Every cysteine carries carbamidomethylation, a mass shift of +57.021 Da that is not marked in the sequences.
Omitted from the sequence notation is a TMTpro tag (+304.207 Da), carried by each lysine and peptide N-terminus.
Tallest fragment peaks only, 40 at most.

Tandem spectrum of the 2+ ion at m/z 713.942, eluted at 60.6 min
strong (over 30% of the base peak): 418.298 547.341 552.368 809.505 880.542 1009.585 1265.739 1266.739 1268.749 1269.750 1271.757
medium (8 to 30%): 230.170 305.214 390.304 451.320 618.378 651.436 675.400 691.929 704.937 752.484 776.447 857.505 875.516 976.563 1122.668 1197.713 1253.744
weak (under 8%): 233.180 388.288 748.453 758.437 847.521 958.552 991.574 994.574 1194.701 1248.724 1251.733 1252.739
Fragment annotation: 451.32 = y1 +K; 552.37 = y2 +T; 651.44 = y3 +V; 752.48 = y4 +T; 809.51 = y5 +G; 880.54 = y6 +A; 1009.59 = y7 +E; 418.30 = b1 +L; 547.34 = b2 +E; 618.38 = b3 +A; 675.40 = b4 +G; 776.45 = b5 +T; 875.52 = b6 +V; 976.56 = b7 +T; 991.57 = y7-H2O; 758.44 = b5-H2O; 857.51 = b6-H2O; 958.55 = b7-H2O; 390.30 = a1; 748.45 = a5; 847.52 = a6; 704.94 = p-H2O²⁺; 305.21 = cleaved tag
Best hit: LEAGTVTK
Match probability: 99%
Molecular formula: C51[13C]14H113N11[15N]4O19
Calculated mass: 1425.8688 Da
From protein: Arpin (ARPIN, Q7Z6K5)
Position in protein: 175-182

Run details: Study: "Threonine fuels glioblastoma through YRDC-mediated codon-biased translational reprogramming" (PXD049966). Source organism: Homo sapiens. The proteins underwent trypsin digestion. MS instrument: Orbitrap Fusion Lumos | fragmentation: HCD.